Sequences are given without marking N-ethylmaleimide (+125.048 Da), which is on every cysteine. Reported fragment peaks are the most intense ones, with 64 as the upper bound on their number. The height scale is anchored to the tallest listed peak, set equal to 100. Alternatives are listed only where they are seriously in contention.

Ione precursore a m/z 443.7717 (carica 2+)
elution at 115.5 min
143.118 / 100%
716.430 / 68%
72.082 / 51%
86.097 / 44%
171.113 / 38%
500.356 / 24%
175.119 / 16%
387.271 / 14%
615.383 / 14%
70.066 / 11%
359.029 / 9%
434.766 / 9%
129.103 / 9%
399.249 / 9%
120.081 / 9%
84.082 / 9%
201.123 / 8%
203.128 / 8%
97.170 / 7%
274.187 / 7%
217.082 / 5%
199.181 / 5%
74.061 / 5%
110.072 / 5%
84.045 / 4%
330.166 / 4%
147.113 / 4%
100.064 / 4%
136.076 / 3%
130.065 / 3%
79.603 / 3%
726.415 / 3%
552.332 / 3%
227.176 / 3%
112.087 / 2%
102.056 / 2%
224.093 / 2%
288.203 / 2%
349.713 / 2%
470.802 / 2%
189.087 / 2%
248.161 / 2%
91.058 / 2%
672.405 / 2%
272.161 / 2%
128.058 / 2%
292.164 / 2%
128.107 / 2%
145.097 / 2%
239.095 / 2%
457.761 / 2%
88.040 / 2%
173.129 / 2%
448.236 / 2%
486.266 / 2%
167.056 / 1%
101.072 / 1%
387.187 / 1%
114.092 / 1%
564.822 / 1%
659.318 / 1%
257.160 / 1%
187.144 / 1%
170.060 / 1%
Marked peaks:
72.08 Imm-V
74.06 Imm-T
86.10 Imm-L/I
88.04 Imm-D
112.09 Imm-R-NH3
143.12 a2
171.11 b2
173.13 int. VT-CO
175.12 y1
189.09 int. TD-CO
199.18 int. LL-CO
201.12 int. VT
217.08 int. TD
227.18 int. LL
257.16 y2-NH3
272.16 b3
274.19 y2
330.17 int. TDL
349.71 y6-H2O^2
387.19 b4
387.27 y3
399.25 y7-H2O^2
434.77 precursor-H2O^2
500.36 y4
615.38 y5
716.43 y6
Peptide call: AVTDLLVR, firm
Monoisotopic mass: 885.5284 Da
Mass error: +0.5 ppm
Share of listed intensity explained: 77%
Bond coverage: 6 of 7
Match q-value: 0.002
Precursor neutral mass: 885.529 Da
Residues the ladder does not order: A1-V2

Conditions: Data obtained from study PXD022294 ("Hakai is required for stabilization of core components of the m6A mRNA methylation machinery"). The material is from Drosophila melanogaster. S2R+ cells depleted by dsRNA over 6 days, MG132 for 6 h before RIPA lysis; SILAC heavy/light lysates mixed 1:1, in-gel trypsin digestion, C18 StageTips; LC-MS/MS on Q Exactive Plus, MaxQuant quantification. Conditions of this sample: strain: S2R+; material: cells; genotype: control knockdown (lacZ dsRNA). The digesting enzyme was trypsin. Spectra from Q Exactive Plus, fragmentation method HCD.